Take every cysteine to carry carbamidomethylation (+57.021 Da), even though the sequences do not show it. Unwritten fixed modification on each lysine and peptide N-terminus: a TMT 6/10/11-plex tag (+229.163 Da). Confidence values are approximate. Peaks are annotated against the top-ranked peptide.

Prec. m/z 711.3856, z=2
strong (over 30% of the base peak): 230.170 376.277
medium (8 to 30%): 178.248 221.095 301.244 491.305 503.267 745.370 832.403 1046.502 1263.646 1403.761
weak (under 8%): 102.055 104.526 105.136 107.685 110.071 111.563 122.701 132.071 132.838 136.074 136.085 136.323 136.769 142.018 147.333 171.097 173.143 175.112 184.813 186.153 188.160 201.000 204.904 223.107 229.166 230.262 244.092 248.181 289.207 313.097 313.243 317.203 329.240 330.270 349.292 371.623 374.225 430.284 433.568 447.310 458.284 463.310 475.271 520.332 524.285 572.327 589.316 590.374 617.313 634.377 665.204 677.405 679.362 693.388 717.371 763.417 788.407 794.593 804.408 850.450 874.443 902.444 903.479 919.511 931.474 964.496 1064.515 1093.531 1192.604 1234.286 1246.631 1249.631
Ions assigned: 102.055 imm(E); 230.170 tag ion; 301.244 a1; 329.240 b1; 376.277 y1; 430.284 a2; 458.284 b2; 463.310 y2; 520.332 y3; 572.327 b3; 634.377 y4; 763.417 y5; 788.407 b5; 850.450 y6; 902.444 b6; 964.496 y7; 1046.502 b8; 1093.531 y8
Ranking:
  VENSENGSK | almost certain
Modified residues: only the fixed ones | Chemical formula: C53[13C]8H102N14[15N]2O22 | Mass error: +0.2 ppm | Matched intensity: 44% | Cleavages seen: 8 of 8 | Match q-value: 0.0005 | Taxon: Homo sapiens | Neutral mass: 1420.757 Da | Residues whose order the peaks leave open: none

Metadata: The sample was taken from Homo sapiens. Conditions of this sample: material: secretome (cell culture supernatant). For digestion, trypsin was used. Instrument = Q Exactive.